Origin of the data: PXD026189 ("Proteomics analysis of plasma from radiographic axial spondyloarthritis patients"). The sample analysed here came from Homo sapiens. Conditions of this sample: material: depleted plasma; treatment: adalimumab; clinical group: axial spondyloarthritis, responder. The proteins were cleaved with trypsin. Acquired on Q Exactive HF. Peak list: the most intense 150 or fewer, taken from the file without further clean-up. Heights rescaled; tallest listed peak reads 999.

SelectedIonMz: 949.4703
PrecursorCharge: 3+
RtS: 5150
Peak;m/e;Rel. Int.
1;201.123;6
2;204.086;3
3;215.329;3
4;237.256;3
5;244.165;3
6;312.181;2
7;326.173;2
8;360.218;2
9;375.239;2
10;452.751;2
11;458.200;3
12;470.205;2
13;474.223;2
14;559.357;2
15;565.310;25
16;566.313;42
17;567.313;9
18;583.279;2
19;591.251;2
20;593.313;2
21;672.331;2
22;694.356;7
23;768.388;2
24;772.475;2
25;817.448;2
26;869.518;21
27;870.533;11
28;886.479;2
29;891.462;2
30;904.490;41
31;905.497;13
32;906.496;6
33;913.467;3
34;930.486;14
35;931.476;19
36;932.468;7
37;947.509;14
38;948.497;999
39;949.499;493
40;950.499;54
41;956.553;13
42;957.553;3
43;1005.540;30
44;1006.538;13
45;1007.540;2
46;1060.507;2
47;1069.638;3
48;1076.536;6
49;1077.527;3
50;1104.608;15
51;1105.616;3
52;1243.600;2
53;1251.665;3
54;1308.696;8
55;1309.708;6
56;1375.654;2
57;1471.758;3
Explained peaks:
375.24	y3 +SIR
593.31	y5 +SM
694.36	y6 +T
904.49	y8 +PL
452.75	y8²⁺
1005.54	y9 +T
1104.61	y10 +V
1251.67	y11 +F
1308.70	y12 +G
1471.76	y13 +Y
672.33	b7
913.47	b9 +LQ
1060.51	b10 +M[Oxidation]
1375.65	b13 +SLD
886.48	y8-H2O
583.28	b6-H2O
768.39	b8-NH3
1243.60	b12-NH3
905.50	y8 13C
906.50	y8 13C2
1006.54	y9 13C
1007.54	y9 13C2
1105.62	y10 13C
1309.71	y12 13C
Shortlist:
  ANLSSQALQM[Oxidation]SLDYGFVTPLTSMSIR, probability 0.90
Mods: oxidation on M10
Elemental formula: C123H200N32O41S2
Mass error: -3.5 ppm
Bonds covered: 12 of 25
From protein: Inter-alpha-trypsin inhibitor heavy chain H1 (ITIH1, P19827)
Position in protein: 587-612
Observed mass: 2845.389 Da
Residues whose order the peaks leave open: A1-A7, L8-Q9, S11-D13, P19-L20, S22-M23, S24-R26